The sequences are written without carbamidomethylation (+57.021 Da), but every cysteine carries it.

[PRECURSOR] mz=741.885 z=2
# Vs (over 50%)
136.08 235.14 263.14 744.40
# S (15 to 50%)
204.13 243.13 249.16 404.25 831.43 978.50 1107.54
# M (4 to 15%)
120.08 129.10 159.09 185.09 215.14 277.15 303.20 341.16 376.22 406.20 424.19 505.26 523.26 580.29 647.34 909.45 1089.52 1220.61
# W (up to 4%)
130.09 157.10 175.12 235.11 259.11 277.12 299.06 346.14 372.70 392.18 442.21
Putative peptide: VYIEFSPGWTVGK (99%)
Formula: C72H103N15O19
Share of listed intensity explained: 93%
Bond coverage: 9 of 12
Neutral mass: 1481.755 Da
Ion assignments: imm. F = 120.08, y1-H2O = 129.10, y1-NH3 = 130.09, imm. Y = 136.08, internal VG = 157.10, imm. W = 159.09, internal SP = 185.09, y2 = 204.13, internal IE-CO = 215.14, internal FS = 235.11, a2 = 235.14, internal IE = 243.13, internal YI-CO = 249.16, b2 = 263.14, internal YI = 277.15, y3 = 303.20, internal PGW = 341.16, y7++ = 372.70, b3 = 376.22, y4 = 404.25, internal YIE = 406.20, internal PGWT = 442.21, b4 = 505.26, y6 = 647.34, y7 = 744.40, y8 = 831.43, y9 = 978.50, y10-H2O = 1089.52, y10 = 1107.54, y11 = 1220.61

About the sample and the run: Protease for the digest: trypsin. Instrument used: Q Exactive. Fragment m/z values are singly charged equivalents where a charge could be assigned, and as recorded otherwise.